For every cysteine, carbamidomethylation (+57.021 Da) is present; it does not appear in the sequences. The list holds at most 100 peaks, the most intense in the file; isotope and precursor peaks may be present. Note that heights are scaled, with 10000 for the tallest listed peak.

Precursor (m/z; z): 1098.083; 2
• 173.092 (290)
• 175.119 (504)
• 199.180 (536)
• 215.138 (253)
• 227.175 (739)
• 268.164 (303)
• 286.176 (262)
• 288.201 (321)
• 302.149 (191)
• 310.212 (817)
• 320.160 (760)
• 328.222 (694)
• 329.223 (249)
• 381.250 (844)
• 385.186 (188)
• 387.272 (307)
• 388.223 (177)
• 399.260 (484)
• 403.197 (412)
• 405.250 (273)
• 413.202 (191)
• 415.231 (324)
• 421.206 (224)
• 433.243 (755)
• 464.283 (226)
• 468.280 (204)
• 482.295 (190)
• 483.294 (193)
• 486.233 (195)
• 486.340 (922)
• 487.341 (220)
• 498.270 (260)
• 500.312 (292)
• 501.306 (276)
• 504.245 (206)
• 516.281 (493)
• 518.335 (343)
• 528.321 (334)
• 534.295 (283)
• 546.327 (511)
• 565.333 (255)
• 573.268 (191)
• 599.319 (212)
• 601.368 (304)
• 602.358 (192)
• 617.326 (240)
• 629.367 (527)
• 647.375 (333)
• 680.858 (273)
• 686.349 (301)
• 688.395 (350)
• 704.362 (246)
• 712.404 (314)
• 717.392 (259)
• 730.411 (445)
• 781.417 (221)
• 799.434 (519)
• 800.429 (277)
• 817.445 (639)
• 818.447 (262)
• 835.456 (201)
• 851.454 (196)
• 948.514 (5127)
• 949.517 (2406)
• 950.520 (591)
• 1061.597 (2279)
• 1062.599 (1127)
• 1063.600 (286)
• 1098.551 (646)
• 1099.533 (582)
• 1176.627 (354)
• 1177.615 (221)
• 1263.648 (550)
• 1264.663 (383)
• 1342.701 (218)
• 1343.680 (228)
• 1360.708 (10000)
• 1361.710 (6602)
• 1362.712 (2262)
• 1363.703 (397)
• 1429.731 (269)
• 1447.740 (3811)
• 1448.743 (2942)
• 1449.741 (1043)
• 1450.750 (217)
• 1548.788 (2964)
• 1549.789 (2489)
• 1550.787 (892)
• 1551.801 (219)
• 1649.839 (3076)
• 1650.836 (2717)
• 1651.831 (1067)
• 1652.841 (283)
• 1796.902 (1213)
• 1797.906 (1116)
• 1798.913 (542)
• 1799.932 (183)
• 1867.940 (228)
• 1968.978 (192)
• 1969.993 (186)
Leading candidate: LLTAFTTSPSDIPYSDVVLR
Match probability: 0.99
Chemical formula: C100H159N23O32; Cleavages seen: 18 of 19; Precursor neutral mass: 2194.151 Da; Order not fixed by the main ion series: none
Matched peaks: 173.09 internal TA, 175.12 y1, 199.18 a2, 215.14 internal LT, 227.18 b2, 268.16 internal LTA-H2O, 286.18 internal LTA, 288.20 y2, 302.15 internal TAF-H2O, 310.21 b3-H2O, 320.16 internal TAF, 328.22 b3, 329.22 b3 isotope, 381.25 b4-H2O, 387.27 y3, 399.26 b4, 413.20 internal PSDI, 421.21 internal TAFT, 433.24 internal LTAF, 486.34 y4, 487.34 y4 isotope, 518.34 a5, 528.32 b5-H2O, 546.33 b5, 601.37 y5, 629.37 b6-H2O, 647.38 b6, 680.86 y12 2+, 688.40 y6, 730.41 b7-H2O, 817.45 b8-H2O, 818.45 b8-H2O isotope, 835.46 b8, 851.45 y7, 948.51 y8, 949.52 y8 isotope, 950.52 y8 2nd isotope, 1061.60 y9, 1062.60 y9 isotope, 1063.60 y9 2nd isotope, 1176.63 y10, 1263.65 y11, 1342.70 y12-H2O, 1343.68 y12-NH3, 1360.71 y12, 1361.71 y12 isotope, 1362.71 y12 2nd isotope, 1363.70 y12 3rd isotope, 1429.73 y13-H2O, 1447.74 y13, 1448.74 y13 isotope, 1449.74 y13 2nd isotope, 1450.75 y13 3rd isotope, 1548.79 y14, 1549.79 y14 isotope, 1550.79 y14 2nd isotope, 1551.80 y14 3rd isotope, 1649.84 y15, 1650.84 y15 isotope, 1651.83 y15 2nd isotope, 1652.84 y15 3rd isotope, 1796.90 y16, 1797.91 y16 isotope, 1798.91 y16 2nd isotope, 1799.93 y16 3rd isotope, 1867.94 y17, 1968.98 y18, 1969.99 y18 isotope

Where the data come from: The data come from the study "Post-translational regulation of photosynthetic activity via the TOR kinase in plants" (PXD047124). Material from Nicotiana benthamiana was analysed. The sample: material: leaf; treatment: biotin labelling; extract: streptavidin enrichment of biotinylated proteins. Peptides were produced with trypsin as the protease. Instrument used: Q Exactive. Fragmentation used: HCD.